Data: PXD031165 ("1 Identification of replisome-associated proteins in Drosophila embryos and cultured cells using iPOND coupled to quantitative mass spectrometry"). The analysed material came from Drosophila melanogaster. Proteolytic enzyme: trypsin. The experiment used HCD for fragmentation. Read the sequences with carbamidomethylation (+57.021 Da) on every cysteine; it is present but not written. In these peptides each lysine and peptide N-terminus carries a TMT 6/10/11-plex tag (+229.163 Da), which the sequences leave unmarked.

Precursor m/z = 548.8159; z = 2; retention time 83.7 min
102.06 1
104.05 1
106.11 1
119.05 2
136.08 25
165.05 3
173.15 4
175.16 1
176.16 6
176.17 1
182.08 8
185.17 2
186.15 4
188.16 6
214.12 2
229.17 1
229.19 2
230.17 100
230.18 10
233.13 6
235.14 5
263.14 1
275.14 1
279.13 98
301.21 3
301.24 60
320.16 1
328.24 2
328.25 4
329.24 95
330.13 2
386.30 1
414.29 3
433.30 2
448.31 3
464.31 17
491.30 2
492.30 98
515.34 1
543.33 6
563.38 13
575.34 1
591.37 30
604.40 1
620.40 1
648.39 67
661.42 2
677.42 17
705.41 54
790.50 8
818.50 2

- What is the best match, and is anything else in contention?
  VYVGGLPY 0.99

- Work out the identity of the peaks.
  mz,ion
136.08,imm. Y
182.08,y1
214.12,internal-VGG
230.17,cleaved tag
235.14,internal-YV-CO
263.14,internal-YV
279.13,y2
301.24,a1
320.16,internal-YVG
329.24,b1
464.31,a2
492.30,b2
563.38,a3
591.37,b3
620.40,a4
648.39,b4
677.42,a5
705.41,b5
790.50,a6
818.50,b6

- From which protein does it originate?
  Serine-arginine protein 55 (B52, P26686), residues 6 to 13.

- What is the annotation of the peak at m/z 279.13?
  m/z 279.13 is y2: the last 2 residues (PY), charge 1+.

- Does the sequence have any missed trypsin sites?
  No.

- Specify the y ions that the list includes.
  y1 and y2.